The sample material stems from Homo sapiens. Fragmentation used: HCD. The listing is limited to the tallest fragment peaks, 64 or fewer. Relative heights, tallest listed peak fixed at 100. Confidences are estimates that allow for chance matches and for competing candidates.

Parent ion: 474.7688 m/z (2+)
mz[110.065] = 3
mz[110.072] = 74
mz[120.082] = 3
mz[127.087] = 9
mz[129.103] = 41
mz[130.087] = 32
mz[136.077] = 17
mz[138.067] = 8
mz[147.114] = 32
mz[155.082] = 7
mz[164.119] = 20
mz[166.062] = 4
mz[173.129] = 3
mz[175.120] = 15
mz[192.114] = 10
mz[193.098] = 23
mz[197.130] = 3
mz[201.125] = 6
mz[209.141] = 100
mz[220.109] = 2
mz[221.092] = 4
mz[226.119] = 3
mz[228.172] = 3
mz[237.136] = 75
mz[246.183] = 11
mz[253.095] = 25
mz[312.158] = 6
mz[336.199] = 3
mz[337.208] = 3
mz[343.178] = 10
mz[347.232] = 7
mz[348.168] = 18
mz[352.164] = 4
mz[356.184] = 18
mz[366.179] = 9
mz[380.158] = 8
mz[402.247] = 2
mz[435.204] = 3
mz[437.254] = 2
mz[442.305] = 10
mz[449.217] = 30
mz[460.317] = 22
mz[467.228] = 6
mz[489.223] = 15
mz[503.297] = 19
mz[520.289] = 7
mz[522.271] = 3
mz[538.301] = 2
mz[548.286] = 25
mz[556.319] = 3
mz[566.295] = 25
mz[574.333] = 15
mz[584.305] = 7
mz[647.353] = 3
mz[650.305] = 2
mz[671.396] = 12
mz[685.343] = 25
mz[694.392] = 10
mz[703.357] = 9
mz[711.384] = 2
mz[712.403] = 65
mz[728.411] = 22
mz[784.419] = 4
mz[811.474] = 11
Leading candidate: HVHDLTVK (high)
Mods: none | Theoretical neutral mass: 947.5189 Da | Mass error: +4.4 ppm | Intensity explained: 64% | Backbone bonds with an ion: 6 of 7 | Precursor neutral mass: 947.523 Da
Marked peaks: y1 = 147.114, y2 = 246.183, y3 = 347.232, y4 = 460.317, y6 = 712.403, y7 = 811.474, b2 = 237.136, b4 = 489.223, b6 = 703.357, y1-H2O = 129.103, y1-NH3 = 130.087, y2-H2O = 228.172, y4-H2O = 442.305, y6-H2O = 694.392, b3-H2O = 356.184, b6-H2O = 685.343, b6-H2O++ = 343.178, b7-H2O = 784.419, a2 = 209.141, TV-CO internal = 173.129, TV internal = 201.125, HD internal = 253.095, VHD internal = 352.164, HDL internal = 366.179, HDLT internal = 467.228, immonium H = 110.072